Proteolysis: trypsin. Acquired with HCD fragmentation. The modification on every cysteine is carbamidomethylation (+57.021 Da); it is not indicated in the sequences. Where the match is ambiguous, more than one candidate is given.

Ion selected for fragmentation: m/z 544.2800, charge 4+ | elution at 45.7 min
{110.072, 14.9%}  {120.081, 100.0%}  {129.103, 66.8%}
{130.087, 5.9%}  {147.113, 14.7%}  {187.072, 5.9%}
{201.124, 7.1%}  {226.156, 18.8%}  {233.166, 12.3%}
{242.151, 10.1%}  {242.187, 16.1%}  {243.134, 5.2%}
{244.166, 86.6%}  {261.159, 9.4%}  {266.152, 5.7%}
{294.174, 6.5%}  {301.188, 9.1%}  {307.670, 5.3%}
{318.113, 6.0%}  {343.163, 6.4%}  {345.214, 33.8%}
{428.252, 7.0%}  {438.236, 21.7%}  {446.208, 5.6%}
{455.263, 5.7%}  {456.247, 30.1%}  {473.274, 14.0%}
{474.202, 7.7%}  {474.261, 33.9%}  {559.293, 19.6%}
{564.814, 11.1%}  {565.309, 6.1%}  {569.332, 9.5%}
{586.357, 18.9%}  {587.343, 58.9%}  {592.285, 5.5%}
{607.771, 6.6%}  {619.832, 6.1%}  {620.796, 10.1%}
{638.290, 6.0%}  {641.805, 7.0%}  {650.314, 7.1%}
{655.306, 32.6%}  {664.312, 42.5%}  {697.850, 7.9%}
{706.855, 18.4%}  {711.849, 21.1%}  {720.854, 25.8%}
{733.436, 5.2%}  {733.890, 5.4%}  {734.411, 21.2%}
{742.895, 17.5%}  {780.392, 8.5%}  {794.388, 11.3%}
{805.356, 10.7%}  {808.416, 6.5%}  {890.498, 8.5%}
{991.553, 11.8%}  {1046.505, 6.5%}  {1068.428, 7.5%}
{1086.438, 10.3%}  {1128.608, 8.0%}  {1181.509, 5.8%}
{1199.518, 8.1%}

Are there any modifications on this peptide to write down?
The answer is yes: deamidation on Q16.

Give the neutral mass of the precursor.
Computed: 2173.091 Da. Method: (m/z − 1.00728) × 4.

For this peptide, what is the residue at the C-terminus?
Lysine, symbol K.

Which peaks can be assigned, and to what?
147.113 is y1 +K, 244.166 is y2 +P, 345.214 is y3 +T, 474.261 is y4 +Q(deam), 587.343 is y5 +L, 294.174 is y5++, 734.411 is y6 +F, 991.553 is y9 +GSL, 1128.608 is y10 +H, 742.895 is y13++ +DLQ, 808.416 is y14++ +M, 242.187 is b2 +LK, 428.252 is b4 +GE, 559.293 is b5 +M, 805.356 is b7 +MD, 1046.505 is b9 +LQ, 592.285 is b10++ +H, 620.796 is b11++ +G, 664.312 is b12++ +S, 720.854 is b13++ +L, 794.388 is b14++ +F, 129.103 is y1-H2O, 130.087 is y1-NH3, 226.156 is y2-H2O, 456.247 is y4-H2O, 569.332 is y5-H2O, 619.832 is y11-H2O++, 733.890 is y13-H2O++, 655.306 is b12-H2O++, 711.849 is b13-H2O++, 187.072 is int. GE, 201.124 is int. SL, 233.166 is int. LF-CO, 242.151 is int. LQ, 243.134 is int. LQ(deam), 261.159 is int. LF, 318.113 is int. GEM, 446.208 is int. KGEM, 110.072 is Imm-H, 120.081 is Imm-F

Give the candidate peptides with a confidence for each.
LKGEMMDLQHGSLFLQ(deam)TPK 0.99